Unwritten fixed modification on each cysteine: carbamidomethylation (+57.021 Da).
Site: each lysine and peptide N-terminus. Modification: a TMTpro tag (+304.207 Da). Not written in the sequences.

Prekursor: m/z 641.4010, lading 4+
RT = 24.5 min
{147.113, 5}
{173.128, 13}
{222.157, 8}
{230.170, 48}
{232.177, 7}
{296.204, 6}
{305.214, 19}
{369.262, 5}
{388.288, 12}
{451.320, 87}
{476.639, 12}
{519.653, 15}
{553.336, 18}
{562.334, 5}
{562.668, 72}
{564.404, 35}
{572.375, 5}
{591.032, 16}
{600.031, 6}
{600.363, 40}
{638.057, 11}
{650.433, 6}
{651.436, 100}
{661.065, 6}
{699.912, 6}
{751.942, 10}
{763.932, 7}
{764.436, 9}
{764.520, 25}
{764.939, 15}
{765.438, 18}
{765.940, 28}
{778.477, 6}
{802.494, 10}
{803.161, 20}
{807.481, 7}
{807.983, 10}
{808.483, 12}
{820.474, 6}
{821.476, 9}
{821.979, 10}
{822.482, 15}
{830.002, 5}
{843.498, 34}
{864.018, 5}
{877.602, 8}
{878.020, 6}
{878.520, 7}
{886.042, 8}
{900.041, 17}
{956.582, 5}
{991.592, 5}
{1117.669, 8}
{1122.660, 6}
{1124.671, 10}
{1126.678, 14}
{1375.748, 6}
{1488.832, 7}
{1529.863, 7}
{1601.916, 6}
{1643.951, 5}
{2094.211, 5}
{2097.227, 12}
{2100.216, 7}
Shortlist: {"KKEEEELISLK": "99%"}
Formula: C91[13C]28H204N18[15N]8O33 | Theoretical neutral mass: 2561.5786 Da | Explained intensity: 51% | Backbone bonds with an ion: 8 of 10 | From protein: Troponin T, cardiac muscle (Tnnt2, P50752) | Protein positions: 127-137 | Species: Mus musculus | Precursor neutral mass: 2561.575 Da
Peak labels:
y3: 651.436
y1: 451.320
b6^3: 562.668
b7^3: 600.363
y2: 564.404
b6^2: 843.498
y4: 764.520
whole tag: 305.214
b7^2: 900.041
b5^3: 519.653
b4^3: 476.639
b8^3: 638.057
y5: 877.602
y7-H2O: 1117.669
b9-NH3^2: 991.592
b8^2: 956.582
b1^2: 369.262

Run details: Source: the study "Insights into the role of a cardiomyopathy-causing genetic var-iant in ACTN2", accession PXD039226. The biological material was derived from Mus musculus. The study asks how the cardiomyopathy-causing Actn2 p.Met228Thr missense variant affects the developing heart, using homozygous mouse embryos, which die before birth. Ventricles from wild-type and homozygous E15.5 embryos (6 per group) were compared by TMT-labelled quantitative proteomics, multiplexed in a single run. E15.5 ventricular samples prepared and TMTpro 16-plex labelled with the EasyPep mini MS sample prep kit; LC-MS/MS on a Q Exactive HF; Proteome Discoverer 2.2 search against UniProt at 5% FDR. Experimental condition: strain: C57BL/6J; material: embryonic heart ventricle; time: embryonic day 15.5; multiplexed genotypes: wild type and homozygous Actn2 p.Met228Thr (6 each). Proteolytic enzyme: trypsin. The instrument was Q Exactive HF.